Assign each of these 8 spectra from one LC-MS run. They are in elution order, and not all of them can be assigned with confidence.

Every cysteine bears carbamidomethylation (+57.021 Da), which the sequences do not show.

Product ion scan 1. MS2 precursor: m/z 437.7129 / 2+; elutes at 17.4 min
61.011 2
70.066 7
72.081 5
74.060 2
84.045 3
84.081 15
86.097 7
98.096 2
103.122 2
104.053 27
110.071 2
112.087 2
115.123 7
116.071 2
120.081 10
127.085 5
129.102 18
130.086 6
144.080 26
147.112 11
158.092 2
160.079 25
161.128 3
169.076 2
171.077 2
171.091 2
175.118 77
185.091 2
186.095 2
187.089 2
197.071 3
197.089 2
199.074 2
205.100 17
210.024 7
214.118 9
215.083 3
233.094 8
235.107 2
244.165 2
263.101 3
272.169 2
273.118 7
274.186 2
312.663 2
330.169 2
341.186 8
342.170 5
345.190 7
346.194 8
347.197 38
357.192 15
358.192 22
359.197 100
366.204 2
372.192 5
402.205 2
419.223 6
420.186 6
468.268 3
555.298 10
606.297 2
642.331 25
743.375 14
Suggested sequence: MTSSGHVR
Certainty: near certain
Fragment annotation: {"y(1) +R": 175.118, "y(2) +V": 274.186, "y(4) +GH": 468.268, "y(5) +S": 555.298, "y(6) +S": 642.331, "y(7) +T": 743.375, "y(7)²⁺": 372.192, "b(2) +MT": 233.094, "y(1)-NH3": 158.092, "y(6)-H2O²⁺": 312.663, "b(2)-H2O": 215.083, "a(2)": 205.100, "immonium V": 72.081, "immonium T": 74.060, "immonium M": 104.053, "immonium H": 110.071, "immonium R-NH3": 112.087}

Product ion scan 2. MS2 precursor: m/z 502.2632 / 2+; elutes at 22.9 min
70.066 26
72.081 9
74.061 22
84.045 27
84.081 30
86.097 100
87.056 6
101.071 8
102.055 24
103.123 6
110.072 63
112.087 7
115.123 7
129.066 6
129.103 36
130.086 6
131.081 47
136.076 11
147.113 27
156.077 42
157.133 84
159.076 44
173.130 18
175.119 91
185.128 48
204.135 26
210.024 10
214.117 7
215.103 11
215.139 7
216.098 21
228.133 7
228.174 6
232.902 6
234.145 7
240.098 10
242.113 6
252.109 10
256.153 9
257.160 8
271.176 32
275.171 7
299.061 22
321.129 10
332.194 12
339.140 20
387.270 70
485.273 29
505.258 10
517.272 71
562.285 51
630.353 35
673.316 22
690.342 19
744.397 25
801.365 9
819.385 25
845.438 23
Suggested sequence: SATNLGQQGK
Certainty: near certain
Fragment annotation: {"y(1) +K": 147.113, "y(2) +G": 204.135, "y(3) +Q": 332.194, "y(5) +GQ": 517.272, "y(6) +L": 630.353, "y(7) +N": 744.397, "y(8) +T": 845.438, "b(2) +SA": 159.076, "y(1)-H2O": 129.103, "y(1)-NH3": 130.086, "b(3)-H2O": 242.113, "a(2)": 131.081, "immonium T": 74.061, "immonium Q-NH3": 84.045, "immonium K-NH3": 84.081, "immonium L/I": 86.097, "immonium N": 87.056, "immonium Q": 101.071}

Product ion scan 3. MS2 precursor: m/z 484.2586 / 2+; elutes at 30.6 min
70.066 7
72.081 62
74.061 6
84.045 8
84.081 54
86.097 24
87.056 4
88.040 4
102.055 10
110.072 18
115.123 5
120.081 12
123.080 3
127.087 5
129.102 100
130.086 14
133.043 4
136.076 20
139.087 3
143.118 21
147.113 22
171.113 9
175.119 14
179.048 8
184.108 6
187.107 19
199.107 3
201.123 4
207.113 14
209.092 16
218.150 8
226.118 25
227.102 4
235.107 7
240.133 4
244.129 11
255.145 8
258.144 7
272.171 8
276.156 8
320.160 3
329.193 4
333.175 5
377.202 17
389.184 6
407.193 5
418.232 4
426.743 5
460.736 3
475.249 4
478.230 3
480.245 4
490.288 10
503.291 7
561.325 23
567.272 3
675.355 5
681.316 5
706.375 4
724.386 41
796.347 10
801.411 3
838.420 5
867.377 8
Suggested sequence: DKYALTEK
Certainty: near certain
Fragment annotation: {"y(1) +K": 147.113, "y(2) +E": 276.156, "y(3) +T": 377.202, "y(4) +L": 490.288, "y(5) +A": 561.325, "y(6) +Y": 724.386, "y(7)²⁺ +K": 426.743, "b(2) +DK": 244.129, "b(3) +Y": 407.193, "b(4) +A": 478.230, "y(1)-H2O": 129.102, "y(1)-NH3": 130.086, "y(2)-H2O": 258.144, "y(6)-H2O": 706.375, "y(7)-NH3²⁺": 418.232, "b(2)-H2O": 226.118, "b(2)-NH3": 227.102, "b(3)-H2O": 389.184, "a(1)": 88.040, "parent-H2O²⁺": 475.249, "immonium T": 74.061, "immonium E-H2O": 84.045, "immonium K-NH3": 84.081, "immonium L/I": 86.097, "immonium E": 102.055, "immonium Y": 136.076}

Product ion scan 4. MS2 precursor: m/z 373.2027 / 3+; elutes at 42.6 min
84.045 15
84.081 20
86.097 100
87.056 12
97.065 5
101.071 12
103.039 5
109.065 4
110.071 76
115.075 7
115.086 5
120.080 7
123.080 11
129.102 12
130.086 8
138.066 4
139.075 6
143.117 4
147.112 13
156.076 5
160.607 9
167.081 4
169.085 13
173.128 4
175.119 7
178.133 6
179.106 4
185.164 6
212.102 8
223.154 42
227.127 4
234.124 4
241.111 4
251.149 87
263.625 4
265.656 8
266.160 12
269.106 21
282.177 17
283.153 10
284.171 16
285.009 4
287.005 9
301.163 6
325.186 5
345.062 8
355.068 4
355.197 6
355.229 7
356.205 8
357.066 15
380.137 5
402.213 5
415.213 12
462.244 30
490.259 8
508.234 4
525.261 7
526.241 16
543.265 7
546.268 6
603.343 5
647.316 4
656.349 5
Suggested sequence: HLPNLQMHK
Certainty: near certain
Fragment annotation: {"y(1) +K": 147.112, "y(2) +H": 284.171, "y(3) +M": 415.213, "y(4) +Q": 543.265, "y(5) +L": 656.349, "b(2) +HL": 251.149, "b(4) +PN": 462.244, "y(1)-H2O": 129.102, "y(1)-NH3": 130.086, "y(2)-H2O": 266.160, "y(4)-H2O": 525.261, "y(4)-NH3": 526.241, "y(4)-NH3²⁺": 263.625, "a(2)": 223.154, "int PN": 212.102, "int MH-CO": 241.111, "int MH": 269.106, "int LPN": 325.186, "immonium Q-NH3": 84.045, "immonium K-NH3": 84.081, "immonium L/I": 86.097, "immonium N": 87.056, "immonium Q": 101.071, "immonium H": 110.071}

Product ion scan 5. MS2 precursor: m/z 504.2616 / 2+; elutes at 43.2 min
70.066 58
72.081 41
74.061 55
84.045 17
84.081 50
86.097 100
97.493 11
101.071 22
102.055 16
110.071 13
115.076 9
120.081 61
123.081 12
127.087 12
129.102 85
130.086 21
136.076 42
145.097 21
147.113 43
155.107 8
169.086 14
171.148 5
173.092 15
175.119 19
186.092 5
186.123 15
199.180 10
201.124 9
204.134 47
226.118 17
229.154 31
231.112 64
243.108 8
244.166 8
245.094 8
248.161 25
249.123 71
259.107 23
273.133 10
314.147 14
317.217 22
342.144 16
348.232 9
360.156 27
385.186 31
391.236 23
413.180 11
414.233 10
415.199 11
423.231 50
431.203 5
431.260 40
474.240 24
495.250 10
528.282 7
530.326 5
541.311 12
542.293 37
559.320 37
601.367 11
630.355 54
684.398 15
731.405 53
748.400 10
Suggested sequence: EFTAQNLGK
Certainty: near certain
Fragment annotation: {"y(1) +K": 147.113, "y(2) +G": 204.134, "y(3) +L": 317.217, "y(4) +N": 431.260, "y(5) +Q": 559.320, "y(6) +A": 630.355, "y(7) +T": 731.405, "y(1)-H2O": 129.102, "y(1)-NH3": 130.086, "y(2)-H2O": 186.123, "y(4)-NH3": 414.233, "y(5)-NH3": 542.293, "b(2)-H2O": 259.107, "b(3)-H2O": 360.156, "a(1)": 102.055, "a(2)": 249.123, "parent-H2O²⁺": 495.250, "int TA-CO": 145.097, "int TA": 173.092, "int QN": 243.108, "int AQN": 314.147, "immonium T": 74.061, "immonium E-H2O": 84.045, "immonium K-NH3": 84.081, "immonium L/I": 86.097, "immonium Q": 101.071, "immonium F": 120.081}

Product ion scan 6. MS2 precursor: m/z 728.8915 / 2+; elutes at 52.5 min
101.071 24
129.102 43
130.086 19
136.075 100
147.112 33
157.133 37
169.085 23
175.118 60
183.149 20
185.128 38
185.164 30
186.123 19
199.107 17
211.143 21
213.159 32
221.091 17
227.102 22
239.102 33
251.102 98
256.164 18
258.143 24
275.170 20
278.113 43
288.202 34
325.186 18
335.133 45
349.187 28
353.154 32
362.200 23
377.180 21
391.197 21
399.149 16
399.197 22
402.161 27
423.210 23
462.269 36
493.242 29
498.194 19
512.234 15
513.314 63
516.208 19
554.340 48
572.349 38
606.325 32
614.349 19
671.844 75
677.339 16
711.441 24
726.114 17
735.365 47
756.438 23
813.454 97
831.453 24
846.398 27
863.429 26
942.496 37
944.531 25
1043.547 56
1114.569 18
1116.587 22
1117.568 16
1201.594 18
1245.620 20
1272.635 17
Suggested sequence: AIASATEGGSVPQIR
Certainty: near certain
Fragment annotation: {"y(1) +R": 175.118, "y(2) +I": 288.202, "y(4) +PQ": 513.314, "y(7) +GSV": 756.438, "y(8) +G": 813.454, "y(9) +E": 942.496, "y(10) +T": 1043.547, "y(11) +A": 1114.569, "y(13) +AS": 1272.635, "b(2) +AI": 185.128, "b(3) +A": 256.164, "b(4)-H2O": 325.186, "a(2)": 157.133, "immonium Q": 101.071}

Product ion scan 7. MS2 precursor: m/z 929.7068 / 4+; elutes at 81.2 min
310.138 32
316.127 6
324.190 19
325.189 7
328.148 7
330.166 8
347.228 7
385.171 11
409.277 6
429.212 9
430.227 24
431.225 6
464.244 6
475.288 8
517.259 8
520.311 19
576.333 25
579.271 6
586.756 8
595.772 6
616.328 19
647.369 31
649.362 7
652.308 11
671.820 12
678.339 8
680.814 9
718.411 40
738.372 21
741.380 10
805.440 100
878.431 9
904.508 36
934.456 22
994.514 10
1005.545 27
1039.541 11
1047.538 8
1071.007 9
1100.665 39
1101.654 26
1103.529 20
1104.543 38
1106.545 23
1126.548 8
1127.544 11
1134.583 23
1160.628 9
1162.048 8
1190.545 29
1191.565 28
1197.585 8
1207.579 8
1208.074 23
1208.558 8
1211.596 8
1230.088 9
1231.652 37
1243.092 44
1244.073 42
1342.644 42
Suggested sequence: MLM[Oxidation]DRPTQSNIGIQTVDHSLCAPETVSAATQTVK
Certainty: toss-up
Not ruled out: M[Oxidation]LMDRPTQSNIGIQTVDHSLCAPETVSAATQTVK (toss-up)
Localization is not certain.
Fragment annotation under the best match: {"y(3) +TVK": 347.228, "y(4) +Q": 475.288, "y(5) +T": 576.333, "y(6) +A": 647.369, "y(6)²⁺": 324.190, "y(7) +A": 718.411, "y(8) +S": 805.440, "y(9) +V": 904.508, "y(10) +T": 1005.545, "y(11) +E": 1134.583, "y(12) +P": 1231.652, "y(12)²⁺": 616.328, "b(10)": 1190.545, "b(10)²⁺": 595.772, "b(11)²⁺ +I": 652.308, "b(12)²⁺ +G": 680.814, "b(19)²⁺": 1071.007, "b(20)²⁺ +L": 1127.544, "b(21)²⁺ +C": 1207.579, "b(22)²⁺ +A": 1243.092, "b(10)-H2O²⁺": 586.756, "b(12)-H2O": 1342.644, "b(12)-H2O²⁺": 671.820, "int PET-H2O": 310.138, "int PET": 328.148, "int ETV": 330.166, "int TQTV": 430.227, "b(21)²⁺ iso1": 1208.074}

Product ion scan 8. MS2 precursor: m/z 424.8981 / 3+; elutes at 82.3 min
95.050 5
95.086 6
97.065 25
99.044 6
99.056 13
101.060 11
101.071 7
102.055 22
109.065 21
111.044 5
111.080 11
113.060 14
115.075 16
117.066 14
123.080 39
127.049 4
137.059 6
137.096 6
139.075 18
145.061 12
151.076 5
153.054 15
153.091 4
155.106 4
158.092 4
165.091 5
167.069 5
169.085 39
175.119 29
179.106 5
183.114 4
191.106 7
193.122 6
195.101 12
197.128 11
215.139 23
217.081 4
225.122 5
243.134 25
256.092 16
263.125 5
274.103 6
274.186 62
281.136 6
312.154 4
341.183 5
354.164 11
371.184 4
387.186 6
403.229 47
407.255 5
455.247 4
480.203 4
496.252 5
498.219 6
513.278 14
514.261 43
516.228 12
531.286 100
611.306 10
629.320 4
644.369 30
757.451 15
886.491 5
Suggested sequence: GSELELLQEVR
Certainty: near certain
Fragment annotation: {"y(1) +R": 175.119, "y(2) +V": 274.186, "y(3) +E": 403.229, "y(4) +Q": 531.286, "y(5) +L": 644.369, "y(6) +L": 757.451, "y(7) +E": 886.491, "b(2) +GS": 145.061, "b(3) +E": 274.103, "b(4) +L": 387.186, "b(5) +E": 516.228, "b(6) +L": 629.320, "y(1)-NH3": 158.092, "y(4)-H2O": 513.278, "y(4)-NH3": 514.261, "b(2)-H2O": 127.049, "b(3)-H2O": 256.092, "b(5)-H2O": 498.219, "b(6)-H2O": 611.306, "a(2)": 117.066, "int EL-CO": 215.139, "int SE": 217.081, "int EL-H2O": 225.122, "int EL": 243.134, "immonium Q": 101.071, "immonium E": 102.055}

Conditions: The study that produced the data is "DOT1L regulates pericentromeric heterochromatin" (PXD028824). Origin (species): Mus musculus. The study asks how the histone methyltransferase DOT1L promotes transcription of pericentromeric major satellite repeats in mouse embryonic stem cells and embryos. A co-immunoprecipitation of HA-tagged DOT1L from embryonic stem cells was analysed by mass spectrometry to identify interacting proteins such as the chromatin remodeler SMARCA5. Experimental condition: material: embryonic stem cells. The sample was digested using trypsin. MS used: Q Exactive Plus.